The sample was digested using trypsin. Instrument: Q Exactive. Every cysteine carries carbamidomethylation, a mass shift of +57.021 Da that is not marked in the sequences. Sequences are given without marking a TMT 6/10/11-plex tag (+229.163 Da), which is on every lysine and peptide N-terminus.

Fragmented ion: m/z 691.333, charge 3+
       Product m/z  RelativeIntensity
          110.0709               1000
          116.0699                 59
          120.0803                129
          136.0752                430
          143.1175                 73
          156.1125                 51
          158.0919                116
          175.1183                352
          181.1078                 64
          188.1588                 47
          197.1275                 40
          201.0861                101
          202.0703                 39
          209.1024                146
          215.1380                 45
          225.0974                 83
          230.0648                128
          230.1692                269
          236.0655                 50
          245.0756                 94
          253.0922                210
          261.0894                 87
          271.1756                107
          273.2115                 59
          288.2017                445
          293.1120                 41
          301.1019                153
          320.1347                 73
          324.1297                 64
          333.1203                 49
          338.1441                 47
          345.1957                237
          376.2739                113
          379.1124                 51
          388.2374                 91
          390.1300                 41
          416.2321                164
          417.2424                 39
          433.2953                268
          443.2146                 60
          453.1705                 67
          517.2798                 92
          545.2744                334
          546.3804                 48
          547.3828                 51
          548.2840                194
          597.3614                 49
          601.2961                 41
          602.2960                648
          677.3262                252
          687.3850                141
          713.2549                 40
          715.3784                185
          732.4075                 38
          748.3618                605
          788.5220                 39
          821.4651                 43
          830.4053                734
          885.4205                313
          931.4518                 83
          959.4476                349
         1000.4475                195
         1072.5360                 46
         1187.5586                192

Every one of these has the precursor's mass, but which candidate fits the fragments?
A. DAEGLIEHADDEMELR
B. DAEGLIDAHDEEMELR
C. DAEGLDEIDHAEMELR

Option C, DAEGLDEIDHAEMELR. How many b and y ions match? 10 for A, 10 for B and 18 for C.

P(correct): 0.99
Fragment assignments: y1 175.12, y2 288.20, y3 417.24, y4 548.28, y5 677.33, y6 748.36, y7 885.42, y7++ 443.21, y8 1000.45, b1 345.20, b2 416.23, b3 545.27, b4 602.30, b5 715.38, b6 830.41, b7 959.45, b8 1072.54, b9 1187.56, y1-NH3 158.09, y2-NH3 271.18, a2 388.24, a3 517.28, a5 687.39, a7 931.45, internal-HA-CO 181.11, internal-AE 201.09, internal-HA 209.10, internal-DH-CO 225.10, internal-DE 245.08, internal-DH 253.09, internal-EM 261.09, internal-HAE-H2O 320.13, internal-DHA 324.13, internal-HAE 338.14, internal-EME 390.13, internal-DHAE 453.17, imm. H 110.07, intact tag 230.17